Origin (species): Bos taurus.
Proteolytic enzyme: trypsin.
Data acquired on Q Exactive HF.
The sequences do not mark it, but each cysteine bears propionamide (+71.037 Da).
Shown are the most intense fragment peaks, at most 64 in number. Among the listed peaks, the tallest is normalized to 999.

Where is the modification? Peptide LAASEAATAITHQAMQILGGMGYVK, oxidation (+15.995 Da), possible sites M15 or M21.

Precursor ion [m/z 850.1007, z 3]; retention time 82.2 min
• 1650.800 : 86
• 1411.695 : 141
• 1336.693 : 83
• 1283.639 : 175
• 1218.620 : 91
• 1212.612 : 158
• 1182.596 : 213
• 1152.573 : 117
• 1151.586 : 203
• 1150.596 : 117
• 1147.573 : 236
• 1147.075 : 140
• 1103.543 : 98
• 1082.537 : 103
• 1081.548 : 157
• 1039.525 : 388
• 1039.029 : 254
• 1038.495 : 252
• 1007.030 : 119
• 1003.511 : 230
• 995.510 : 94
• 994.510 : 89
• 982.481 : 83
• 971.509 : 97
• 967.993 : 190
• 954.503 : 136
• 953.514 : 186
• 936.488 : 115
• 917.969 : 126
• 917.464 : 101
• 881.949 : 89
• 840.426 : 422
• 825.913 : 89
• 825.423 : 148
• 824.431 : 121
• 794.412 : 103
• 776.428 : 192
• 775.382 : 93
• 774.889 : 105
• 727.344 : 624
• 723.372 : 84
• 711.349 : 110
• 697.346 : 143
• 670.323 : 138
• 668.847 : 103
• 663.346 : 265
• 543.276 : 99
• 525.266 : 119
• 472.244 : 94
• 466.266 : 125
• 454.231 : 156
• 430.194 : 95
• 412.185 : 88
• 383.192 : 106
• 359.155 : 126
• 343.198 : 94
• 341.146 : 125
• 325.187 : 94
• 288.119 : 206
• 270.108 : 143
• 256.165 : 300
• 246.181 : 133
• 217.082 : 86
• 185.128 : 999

It sits on M21: LAASEAATAITHQAMQILGGM(ox)GYVK. The observation of y(7) at 727.344, y(8) at 840.426 and y(9) at 953.514 is consistent with M21 and inconsistent with M15.

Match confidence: 99%
Fragment ions: 185.128 is b(2); 217.082 is internal-SE; 246.181 is y(2); 256.165 is b(3); 270.108 is internal-ASE-H2O; 288.119 is internal-ASE; 325.187 is b(4)-H2O; 343.198 is b(4); 359.155 is internal-AASE; 454.231 is b(5)-H2O; 466.266 is y(4); 472.244 is b(5); 525.266 is b(6)-H2O; 543.276 is b(6); 663.346 is y(7)-CH4SO; 668.847 is b(14)++; 670.323 is y(6); 697.346 is b(8)-H2O; 727.344 is y(7); 774.889 is y(14)++; 776.428 is y(8)-CH4SO; 840.426 is y(8); 881.949 is y(16)++; 917.464 is y(17)++; 917.969 is y(17)++ isotope; 936.488 is y(9)-NH3; 953.514 is y(9); 967.993 is y(18)++; 971.509 is y(19)-CH4SO++; 994.510 is y(19)-H2O++; 1003.511 is y(19)++; 1007.030 is y(20)-CH4SO++; 1039.029 is y(20)++; 1039.525 is y(20)++ isotope; 1103.543 is y(21)++; 1147.075 is y(22)++; 1147.573 is y(22)++ isotope; 1150.596 is y(23)-CH4SO++; 1182.596 is y(23)++; 1212.612 is y(11); 1283.639 is y(12); 1336.693 is b(14); 1411.695 is y(13)